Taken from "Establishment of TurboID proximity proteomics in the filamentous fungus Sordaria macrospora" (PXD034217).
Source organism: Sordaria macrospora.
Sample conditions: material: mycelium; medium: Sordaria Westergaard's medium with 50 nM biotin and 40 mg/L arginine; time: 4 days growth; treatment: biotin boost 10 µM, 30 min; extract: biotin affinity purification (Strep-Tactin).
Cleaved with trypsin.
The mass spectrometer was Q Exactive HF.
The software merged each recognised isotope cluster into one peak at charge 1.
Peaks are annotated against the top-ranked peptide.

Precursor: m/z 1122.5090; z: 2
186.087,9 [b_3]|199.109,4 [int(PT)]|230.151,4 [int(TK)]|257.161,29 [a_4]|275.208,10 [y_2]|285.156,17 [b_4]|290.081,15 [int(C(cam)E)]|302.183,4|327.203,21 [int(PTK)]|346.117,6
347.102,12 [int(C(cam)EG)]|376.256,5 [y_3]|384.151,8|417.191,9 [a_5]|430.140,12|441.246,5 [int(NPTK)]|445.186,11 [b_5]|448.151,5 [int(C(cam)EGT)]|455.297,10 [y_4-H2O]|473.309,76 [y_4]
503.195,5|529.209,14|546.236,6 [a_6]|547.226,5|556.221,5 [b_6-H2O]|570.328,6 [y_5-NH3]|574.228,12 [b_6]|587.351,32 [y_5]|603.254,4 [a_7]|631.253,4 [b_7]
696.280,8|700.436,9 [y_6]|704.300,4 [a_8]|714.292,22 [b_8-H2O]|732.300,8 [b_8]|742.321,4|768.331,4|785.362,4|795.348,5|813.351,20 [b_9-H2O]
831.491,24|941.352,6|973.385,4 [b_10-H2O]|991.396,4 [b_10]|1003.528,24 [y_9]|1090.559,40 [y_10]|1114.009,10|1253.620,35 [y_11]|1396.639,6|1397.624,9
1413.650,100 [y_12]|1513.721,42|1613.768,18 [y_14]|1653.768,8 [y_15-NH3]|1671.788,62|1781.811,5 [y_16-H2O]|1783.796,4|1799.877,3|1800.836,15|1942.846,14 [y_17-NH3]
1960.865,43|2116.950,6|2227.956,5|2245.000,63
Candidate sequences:
* AGGVC(cam)EGTVC(cam)YSGDMLNPTKK 0.99
Modified residues: carbamidomethylation on C5 and carbamidomethylation on C10
Mass error: +0.6 ppm
Intensity explained: 63%
Backbone bonds with an ion: 15 of 20
From protein: Pyruvate carboxylase (SMACR_05967, A0A8S8ZUM7)
Species: Sordaria macrospora
Precursor neutral mass: 2243.003 Da
Residues the ladder does not order: A1-G3, G13-M15